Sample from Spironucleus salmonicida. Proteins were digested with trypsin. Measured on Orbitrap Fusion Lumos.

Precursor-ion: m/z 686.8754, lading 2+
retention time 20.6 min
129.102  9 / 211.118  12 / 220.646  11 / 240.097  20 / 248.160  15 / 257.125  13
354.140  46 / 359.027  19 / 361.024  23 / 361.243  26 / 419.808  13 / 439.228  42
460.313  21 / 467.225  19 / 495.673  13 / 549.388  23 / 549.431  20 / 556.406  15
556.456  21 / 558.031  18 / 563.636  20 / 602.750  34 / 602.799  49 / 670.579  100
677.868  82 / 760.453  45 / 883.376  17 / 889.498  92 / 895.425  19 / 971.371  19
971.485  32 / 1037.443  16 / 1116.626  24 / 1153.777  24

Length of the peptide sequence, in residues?
Length: 12 residues.

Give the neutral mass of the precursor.
It is 1371.736 Da, since (m/z − 1.00728) × 2 gives that value.

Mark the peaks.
[(129.10, "y1-H2O"), (240.10, "b2-NH3"), (248.16, "y2"), (257.13, "b2"), (354.14, "b3-NH3"), (361.24, "y3"), (460.31, "y4"), (467.23, "b4-NH3"), (677.87, "precursor-H2O++"), (760.45, "y7"), (889.50, "y8"), (895.43, "b8-H2O"), (1116.63, "y10")]

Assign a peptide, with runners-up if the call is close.
- QQNIESNVVITK, 99%

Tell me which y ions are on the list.
y2, y3, y4, y7, y8 and y10.